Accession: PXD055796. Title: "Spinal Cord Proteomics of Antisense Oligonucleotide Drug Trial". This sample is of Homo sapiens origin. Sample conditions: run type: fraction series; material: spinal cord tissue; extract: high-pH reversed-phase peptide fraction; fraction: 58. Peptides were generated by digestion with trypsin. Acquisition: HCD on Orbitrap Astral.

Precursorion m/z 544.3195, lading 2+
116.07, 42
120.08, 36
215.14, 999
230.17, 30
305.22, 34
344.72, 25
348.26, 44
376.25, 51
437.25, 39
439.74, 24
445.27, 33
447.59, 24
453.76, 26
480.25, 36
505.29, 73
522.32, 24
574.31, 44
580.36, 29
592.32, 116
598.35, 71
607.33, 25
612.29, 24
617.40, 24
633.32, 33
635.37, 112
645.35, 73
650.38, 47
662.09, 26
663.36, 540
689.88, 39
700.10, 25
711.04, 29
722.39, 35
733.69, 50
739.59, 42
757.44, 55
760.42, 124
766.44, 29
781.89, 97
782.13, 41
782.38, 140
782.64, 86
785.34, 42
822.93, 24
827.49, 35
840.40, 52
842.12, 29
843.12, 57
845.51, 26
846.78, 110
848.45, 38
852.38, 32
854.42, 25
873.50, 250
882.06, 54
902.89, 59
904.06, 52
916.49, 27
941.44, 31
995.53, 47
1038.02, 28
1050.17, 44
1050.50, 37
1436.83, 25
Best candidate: [+304.2071]-AESAPLPV
Estimated probability: 0.98
Monoisotopic mass: 1086.6246 Da
Bond coverage: 6 of 7
Species: Homo sapiens
Precursor neutral mass: 1086.624 Da
Stretches of unproven order: P7-V8
Peak assignments: y2 (215.14) | intact tag (305.22) | a1 (348.26) | b1 (376.25) | b2 (505.29) | b3-H2O (574.31) | b3 (592.32) | a4 (635.37) | b4-H2O (645.35) | b4 (663.36) | b5 (760.42) | b6 (873.50)